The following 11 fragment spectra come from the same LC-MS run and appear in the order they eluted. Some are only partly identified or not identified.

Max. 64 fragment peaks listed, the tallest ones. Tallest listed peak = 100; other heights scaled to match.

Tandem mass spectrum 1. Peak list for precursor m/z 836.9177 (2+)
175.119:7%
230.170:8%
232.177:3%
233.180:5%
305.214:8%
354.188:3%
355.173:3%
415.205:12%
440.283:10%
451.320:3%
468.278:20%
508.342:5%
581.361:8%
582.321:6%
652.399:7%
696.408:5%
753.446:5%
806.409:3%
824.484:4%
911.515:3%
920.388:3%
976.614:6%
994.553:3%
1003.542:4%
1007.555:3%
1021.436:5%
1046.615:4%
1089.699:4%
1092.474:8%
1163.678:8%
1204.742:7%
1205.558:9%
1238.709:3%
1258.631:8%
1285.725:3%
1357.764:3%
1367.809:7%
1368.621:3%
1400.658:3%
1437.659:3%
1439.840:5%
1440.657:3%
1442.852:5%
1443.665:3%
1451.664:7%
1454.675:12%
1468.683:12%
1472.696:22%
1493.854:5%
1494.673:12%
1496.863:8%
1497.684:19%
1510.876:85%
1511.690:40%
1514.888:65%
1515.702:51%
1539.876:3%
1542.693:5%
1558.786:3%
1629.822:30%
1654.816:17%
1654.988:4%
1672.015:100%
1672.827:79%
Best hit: unassigned

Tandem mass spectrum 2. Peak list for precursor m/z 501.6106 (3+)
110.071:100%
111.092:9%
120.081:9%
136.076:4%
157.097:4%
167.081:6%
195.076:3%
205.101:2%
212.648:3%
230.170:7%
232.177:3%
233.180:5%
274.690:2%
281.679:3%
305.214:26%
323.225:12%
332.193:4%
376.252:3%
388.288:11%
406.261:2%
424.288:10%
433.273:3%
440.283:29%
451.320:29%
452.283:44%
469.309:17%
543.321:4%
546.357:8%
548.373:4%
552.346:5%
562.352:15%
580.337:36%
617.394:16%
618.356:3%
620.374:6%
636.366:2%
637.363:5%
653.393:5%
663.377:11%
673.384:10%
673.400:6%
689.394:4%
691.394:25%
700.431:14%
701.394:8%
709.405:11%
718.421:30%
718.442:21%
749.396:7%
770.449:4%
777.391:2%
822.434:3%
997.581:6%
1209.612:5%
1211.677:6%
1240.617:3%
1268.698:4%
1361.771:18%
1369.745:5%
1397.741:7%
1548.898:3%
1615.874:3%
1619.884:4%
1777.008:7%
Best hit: [TMTpro]-FQTMEE[Dehydrated]K[TMTpro]
Estimated probability: 65%
Other contenders: [TMTpro]-FQT[Dehydrated]MEEK[TMTpro], 25%
Localization is not certain.
Fragment ions for the leading candidate:
120.081  immonium F
281.679  y2++
305.214  whole tag
424.288  a1
451.320  y1
452.283  b1
552.346  a2
562.352  y2
580.337  b2
653.393  a3
663.377  b3-H2O
673.384  y3-H2O
691.394  y3
822.434  y4

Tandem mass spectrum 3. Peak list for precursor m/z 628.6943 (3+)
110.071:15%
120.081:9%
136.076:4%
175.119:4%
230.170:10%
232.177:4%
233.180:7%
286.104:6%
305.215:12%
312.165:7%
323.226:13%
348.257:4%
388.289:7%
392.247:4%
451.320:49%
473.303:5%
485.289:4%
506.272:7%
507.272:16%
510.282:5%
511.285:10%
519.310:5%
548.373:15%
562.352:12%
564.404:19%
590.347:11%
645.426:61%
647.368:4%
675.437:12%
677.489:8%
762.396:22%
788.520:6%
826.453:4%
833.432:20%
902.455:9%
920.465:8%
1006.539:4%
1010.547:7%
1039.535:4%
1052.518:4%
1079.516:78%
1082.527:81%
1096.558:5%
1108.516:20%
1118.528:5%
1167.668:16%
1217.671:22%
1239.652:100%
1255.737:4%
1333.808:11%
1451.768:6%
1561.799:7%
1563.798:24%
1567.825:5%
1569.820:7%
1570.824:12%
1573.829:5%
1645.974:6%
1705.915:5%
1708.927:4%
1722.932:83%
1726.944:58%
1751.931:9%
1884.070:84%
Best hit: [TMTpro]-SGIIIGAEGDPPK[TMTpro], carrying a sodium ion in place of a proton (+21.982 Da) at an undetermined site
Estimated probability: 90%
Fragment ions:
305.215  whole tag
392.247  b1
451.320  y1
548.373  y2
562.352  b3
645.426  y3
675.437  b4
788.520  b5
1039.535  y7
1096.558  y8
1239.652  b10
1884.070  parent
Probably mixed in: [TMTpro]-DVAGDASESALLK[TMTpro]/3 at m/z 628.69, with b2 519.310, y2 564.404, b3 590.347, b4 647.368, y3 677.489, b5 762.396, b6 833.432, b7 920.465

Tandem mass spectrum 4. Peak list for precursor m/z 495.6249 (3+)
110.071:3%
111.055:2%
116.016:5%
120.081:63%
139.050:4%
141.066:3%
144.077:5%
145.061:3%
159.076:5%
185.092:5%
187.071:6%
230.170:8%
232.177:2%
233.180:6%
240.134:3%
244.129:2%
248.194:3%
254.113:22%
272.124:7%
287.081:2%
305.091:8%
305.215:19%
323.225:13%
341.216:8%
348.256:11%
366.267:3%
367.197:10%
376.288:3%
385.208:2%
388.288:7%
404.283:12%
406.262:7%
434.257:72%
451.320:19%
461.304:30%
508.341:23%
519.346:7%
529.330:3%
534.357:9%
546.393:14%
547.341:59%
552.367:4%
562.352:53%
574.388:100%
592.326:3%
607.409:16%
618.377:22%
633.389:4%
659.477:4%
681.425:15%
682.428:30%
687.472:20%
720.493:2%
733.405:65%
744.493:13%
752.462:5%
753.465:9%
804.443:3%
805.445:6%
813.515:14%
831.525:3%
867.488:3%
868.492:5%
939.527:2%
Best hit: [TMTpro]-EIADAFT[Dehydrated]K[TMTpro]
Estimated probability: 70%
Fragment ions:
120.081  immonium F
305.215  whole tag
341.216  y3++
406.262  a1
434.257  b1
451.320  y1
519.346  a2
529.330  b2-H2O
534.357  y2
547.341  b2
618.377  b3
681.425  y3
733.405  b4
752.462  y4
804.443  b5
867.488  y5

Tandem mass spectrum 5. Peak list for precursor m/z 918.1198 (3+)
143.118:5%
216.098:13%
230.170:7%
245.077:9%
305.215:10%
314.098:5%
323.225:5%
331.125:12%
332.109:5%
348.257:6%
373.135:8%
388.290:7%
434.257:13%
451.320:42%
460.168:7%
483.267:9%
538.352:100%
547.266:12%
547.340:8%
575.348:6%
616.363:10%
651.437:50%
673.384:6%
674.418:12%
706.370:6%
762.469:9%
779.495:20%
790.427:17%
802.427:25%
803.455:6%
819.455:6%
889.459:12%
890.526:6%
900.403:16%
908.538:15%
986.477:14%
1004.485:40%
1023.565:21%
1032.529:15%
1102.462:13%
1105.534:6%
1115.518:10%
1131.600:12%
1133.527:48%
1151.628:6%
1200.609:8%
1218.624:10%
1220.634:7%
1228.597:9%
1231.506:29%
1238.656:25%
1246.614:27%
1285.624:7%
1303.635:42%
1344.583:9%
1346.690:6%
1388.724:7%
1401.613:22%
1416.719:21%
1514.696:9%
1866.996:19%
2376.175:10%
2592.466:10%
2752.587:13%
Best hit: [TMTpro]-ELS[Phospho]GESDELGISQDEQLSK[TMTpro]
Estimated probability: 98%
Calculated mass: 2751.3349 Da
Fragment ions:
216.098  int. SQ
245.077  int. DE
305.215  whole tag
314.098  int. ESD-H2O
331.125  int. SQD
332.109  int. ESD
373.135  int. QDE
434.257  b1
451.320  y1
460.168  int. SQDE
538.352  y2
547.340  b2
616.363  b3-H3PO4
651.437  y3
673.384  b4-H3PO4
762.469  y4-NH3
779.495  y4
802.427  b5-H3PO4
889.459  b6-H3PO4
890.526  y5-H2O
900.403  b5
908.538  y5
1004.485  b7-H3PO4
1023.565  y6
1102.462  b7
1133.527  b8-H3PO4
1151.628  y7
1220.634  y8-H2O
1231.506  b8
1238.656  y8
1246.614  b9-H3PO4
1303.635  b10-H3PO4
1344.583  b9
1401.613  b10
1416.719  b11-H3PO4
1514.696  b11

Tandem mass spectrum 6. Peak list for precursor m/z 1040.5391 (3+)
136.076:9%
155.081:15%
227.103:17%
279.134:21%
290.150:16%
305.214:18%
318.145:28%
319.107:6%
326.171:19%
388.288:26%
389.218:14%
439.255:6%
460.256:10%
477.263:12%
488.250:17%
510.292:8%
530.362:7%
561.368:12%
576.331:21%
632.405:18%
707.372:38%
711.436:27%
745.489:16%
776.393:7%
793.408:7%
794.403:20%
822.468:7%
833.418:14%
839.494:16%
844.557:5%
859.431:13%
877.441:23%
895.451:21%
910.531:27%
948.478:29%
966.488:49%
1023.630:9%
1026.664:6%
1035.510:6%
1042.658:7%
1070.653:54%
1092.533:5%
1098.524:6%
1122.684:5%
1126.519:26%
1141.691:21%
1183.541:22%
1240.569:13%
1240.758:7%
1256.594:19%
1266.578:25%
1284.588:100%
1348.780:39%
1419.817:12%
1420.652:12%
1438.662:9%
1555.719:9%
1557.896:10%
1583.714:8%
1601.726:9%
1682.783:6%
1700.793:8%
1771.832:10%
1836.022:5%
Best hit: [TMTpro]-GDVMSTAC[Carbamidomethyl]GTPGYVAPEVLAQK[TMTpro]PY
Estimated probability: 99%
Calculated mass: 3118.5964 Da
Fragment ions:
136.076  immonium Y
155.081  int. PG
227.103  int. PE
279.134  y2
305.214  whole tag
318.145  int. PGY
319.107  int. C[Carbamidomethyl]GT
326.171  int. PEV
439.255  int. PEVL
477.263  b2
488.250  int. PGYVA
510.292  int. PEVLA
530.362  int. K[TMTpro]P
561.368  int. QK[TMTpro]
576.331  b3
632.405  int. AQK[TMTpro]
707.372  b4
711.436  y3
745.489  int. LAQK[TMTpro]
776.393  b5-H2O
794.403  b5
822.468  y4-NH3
839.494  y4
877.441  b6-H2O
895.451  b6
910.531  y5
948.478  b7-H2O
966.488  b7
1098.524  a8
1122.684  y7
1126.519  b8
1183.541  b9
1256.594  a10
1266.578  b10-H2O
1284.588  b10
1348.780  y9
1419.817  y10
1420.652  b12-H2O
1438.662  b12
1583.714  b13-H2O
1601.726  b13
1682.783  b14-H2O
1700.793  b14
1771.832  b15
1836.022  y14

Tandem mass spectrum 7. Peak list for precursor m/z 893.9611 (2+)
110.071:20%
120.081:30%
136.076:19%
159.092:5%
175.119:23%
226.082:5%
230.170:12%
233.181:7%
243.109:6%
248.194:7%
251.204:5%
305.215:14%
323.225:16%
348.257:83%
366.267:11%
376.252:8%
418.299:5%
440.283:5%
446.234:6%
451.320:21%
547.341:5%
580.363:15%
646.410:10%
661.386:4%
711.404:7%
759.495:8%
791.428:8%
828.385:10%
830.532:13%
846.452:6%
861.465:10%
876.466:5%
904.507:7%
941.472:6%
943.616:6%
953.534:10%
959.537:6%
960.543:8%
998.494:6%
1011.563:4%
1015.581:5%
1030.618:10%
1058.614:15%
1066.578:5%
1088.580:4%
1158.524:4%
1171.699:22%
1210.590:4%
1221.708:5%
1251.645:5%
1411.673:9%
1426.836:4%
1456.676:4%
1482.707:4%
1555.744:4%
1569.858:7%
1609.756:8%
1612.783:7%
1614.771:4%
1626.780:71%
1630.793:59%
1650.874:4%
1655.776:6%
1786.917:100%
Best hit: [TMTpro]-AC[Carbamidomethyl]YELGC[Carbamidomethyl]LLLDR
Estimated probability: 95%
Calculated mass: 1785.9078 Da
Fragment ions:
136.076  immonium Y
175.119  y1
305.215  whole tag
348.257  a1
376.252  b1
828.385  b4
846.452  y7
941.472  b5
959.537  y8
998.494  b6
1088.580  y9
1158.524  b7
1251.645  y10
1411.673  y11
1786.917  parent

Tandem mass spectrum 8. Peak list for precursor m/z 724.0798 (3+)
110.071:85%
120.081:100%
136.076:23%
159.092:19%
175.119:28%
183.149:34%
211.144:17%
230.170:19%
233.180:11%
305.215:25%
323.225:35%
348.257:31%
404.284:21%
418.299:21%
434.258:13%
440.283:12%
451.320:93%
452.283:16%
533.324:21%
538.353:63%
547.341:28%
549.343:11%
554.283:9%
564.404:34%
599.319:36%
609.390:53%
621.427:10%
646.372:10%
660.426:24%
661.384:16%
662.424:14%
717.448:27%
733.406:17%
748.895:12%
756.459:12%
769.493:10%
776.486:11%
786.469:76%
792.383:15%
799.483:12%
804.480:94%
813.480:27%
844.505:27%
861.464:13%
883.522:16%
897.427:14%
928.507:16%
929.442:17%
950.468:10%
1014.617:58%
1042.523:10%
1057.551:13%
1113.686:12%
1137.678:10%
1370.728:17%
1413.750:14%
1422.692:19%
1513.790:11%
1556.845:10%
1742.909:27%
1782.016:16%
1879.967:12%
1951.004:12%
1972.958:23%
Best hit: [TMTpro]-ELLGSPLVEN[Deamidated]GFASK[TMTpro]
Estimated probability: 90%
Calculated mass: 2169.2178 Da
Fragment ions:
120.081  immonium F
183.149  int. PL-CO
211.144  int. PL
305.215  whole tag
434.258  b1
451.320  y1
538.353  y2
547.341  b2
554.283  int. PLVEN[Deamidated]
609.390  y3
660.426  b3
717.448  b4
756.459  y4
776.486  a5
786.469  b5-H2O
804.480  b5
813.480  y5
883.522  b6-H2O
928.507  y6
1014.617  b7
1057.551  y7
1113.686  b8

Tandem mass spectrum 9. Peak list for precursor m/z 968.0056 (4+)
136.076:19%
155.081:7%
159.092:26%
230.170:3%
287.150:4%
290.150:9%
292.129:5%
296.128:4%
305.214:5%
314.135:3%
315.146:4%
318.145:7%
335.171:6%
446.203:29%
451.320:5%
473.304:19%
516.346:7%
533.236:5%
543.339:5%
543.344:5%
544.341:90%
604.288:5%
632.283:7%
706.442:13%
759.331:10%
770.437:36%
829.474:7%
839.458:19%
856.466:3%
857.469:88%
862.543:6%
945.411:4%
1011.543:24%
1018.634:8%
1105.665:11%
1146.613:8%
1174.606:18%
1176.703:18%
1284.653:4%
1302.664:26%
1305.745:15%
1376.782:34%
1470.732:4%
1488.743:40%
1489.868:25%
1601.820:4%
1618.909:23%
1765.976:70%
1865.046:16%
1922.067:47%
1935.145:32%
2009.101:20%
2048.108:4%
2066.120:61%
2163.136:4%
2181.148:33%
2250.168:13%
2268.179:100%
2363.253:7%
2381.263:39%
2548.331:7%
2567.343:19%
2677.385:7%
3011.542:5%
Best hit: [TMTpro]-PAAPESPGYQWLSDGSGVFEIAEASGVRPGTK[TMTpro]
Estimated probability: 99%
Calculated mass: 3867.9929 Da
Fragment ions:
136.076  immonium Y
155.081  int. PG
159.092  immonium W
287.150  int. QW-CO
292.129  int. YQ
305.214  whole tag
314.135  int. PES
315.146  int. QW
318.145  int. PGY
446.203  int. PGYQ
451.320  y1
473.304  b2
516.346  a3
544.341  b3
632.283  int. PGYQW
706.442  y4
770.437  b5
829.474  a6
839.458  b6-H2O
857.469  b6
862.543  y5
1011.543  b8
1018.634  y7
1105.665  y8
1146.613  a9
1174.606  b9
1176.703  y9
1284.653  b10-H2O
1302.664  b10
1305.745  y10
1376.782  y11
1470.732  b11-H2O
1488.743  b11
1489.868  y12
1601.820  b12
1618.909  y13
1765.976  y14
1865.046  y15
1922.067  y16
2009.101  y17
2048.108  y18-H2O
2066.120  y18
2163.136  y19-H2O
2181.148  y19
2250.168  y20-H2O
2268.179  y20
2363.253  y21-H2O
2381.263  y21
2567.343  y22
2677.385  y23-H2O

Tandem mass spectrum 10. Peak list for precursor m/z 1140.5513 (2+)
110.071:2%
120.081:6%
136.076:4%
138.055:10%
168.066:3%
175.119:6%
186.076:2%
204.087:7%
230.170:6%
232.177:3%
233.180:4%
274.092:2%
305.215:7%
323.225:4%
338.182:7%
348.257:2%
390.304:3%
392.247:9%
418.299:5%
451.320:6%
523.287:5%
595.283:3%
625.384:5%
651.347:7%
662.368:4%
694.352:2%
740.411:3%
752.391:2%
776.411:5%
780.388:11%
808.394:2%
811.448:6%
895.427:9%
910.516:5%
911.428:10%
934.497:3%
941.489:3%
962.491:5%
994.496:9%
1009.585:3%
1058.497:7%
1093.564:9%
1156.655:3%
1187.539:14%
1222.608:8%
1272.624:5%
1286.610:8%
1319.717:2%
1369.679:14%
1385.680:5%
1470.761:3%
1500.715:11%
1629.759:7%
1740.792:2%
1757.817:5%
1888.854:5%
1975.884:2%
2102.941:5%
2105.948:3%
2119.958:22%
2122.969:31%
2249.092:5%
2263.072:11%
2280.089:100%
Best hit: [TMTpro]-SMQEMFEVVSNVQEYR
Estimated probability: 99%
Calculated mass: 2279.0887 Da
Fragment ions:
120.081  immonium F
136.076  immonium Y
175.119  y1
305.215  whole tag
338.182  y2
392.247  b1
523.287  b2
595.283  y4
651.347  b3
694.352  y5
752.391  a4
780.388  b4
808.394  y6
895.427  y7
911.428  b5
994.496  y8
1058.497  b6
1093.564  y9
1187.539  b7
1222.608  y10
1286.610  b8
1369.679  y11
1385.680  b9
1500.715  y12
1629.759  y13
1740.792  y14-NH3
1757.817  y14
1888.854  y15
2280.089  parent

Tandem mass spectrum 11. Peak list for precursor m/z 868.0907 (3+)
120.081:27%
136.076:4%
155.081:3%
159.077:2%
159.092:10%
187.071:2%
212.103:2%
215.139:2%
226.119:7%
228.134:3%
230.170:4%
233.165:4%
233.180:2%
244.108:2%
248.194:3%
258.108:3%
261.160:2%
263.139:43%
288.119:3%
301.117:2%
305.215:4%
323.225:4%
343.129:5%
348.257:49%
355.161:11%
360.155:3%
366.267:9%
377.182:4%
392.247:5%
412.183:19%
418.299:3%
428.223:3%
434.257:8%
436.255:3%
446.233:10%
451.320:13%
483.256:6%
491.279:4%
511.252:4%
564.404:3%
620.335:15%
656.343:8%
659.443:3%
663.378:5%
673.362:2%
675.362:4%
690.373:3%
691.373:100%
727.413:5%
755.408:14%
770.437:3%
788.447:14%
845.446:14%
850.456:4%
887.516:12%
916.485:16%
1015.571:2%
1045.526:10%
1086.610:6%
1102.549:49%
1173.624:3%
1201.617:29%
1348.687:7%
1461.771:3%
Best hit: [TMTpro]-EWAPGAEGVFLTGEFSGWNPF
Estimated probability: 99%
Calculated mass: 2601.2501 Da
Fragment ions:
120.081  immonium F
155.081  int. PG
159.077  int. TG
159.092  immonium W
187.071  int. EG
212.103  int. NP
215.139  int. LT
226.119  int. APG
233.165  int. FL-CO
244.108  int. GW
258.108  int. GAE
261.160  int. FL
263.139  y2
288.119  int. TGE
305.215  whole tag
355.161  int. PGAE
360.155  y3-NH3
377.182  y3
412.183  int. PGAEG
434.257  b1
511.252  int. PGAEGV
620.335  b2
663.378  a3
673.362  b3-H2O
691.373  b3
845.446  b5
916.485  b6
1045.526  b7
1102.549  b8
1173.624  a9
1201.617  b9
1348.687  b10
1461.771  b11

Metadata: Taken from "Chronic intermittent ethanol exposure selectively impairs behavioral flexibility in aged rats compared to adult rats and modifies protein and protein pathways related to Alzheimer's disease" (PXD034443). Organism: Rattus norvegicus. Sample conditions: material: hippocampus; time: aged (70 weeks old at start); tmt mix: ethanol gavage and water gavage rats; fraction: 3. Enzymatic digestion was performed using trypsin. Which instrument? Q Exactive HF.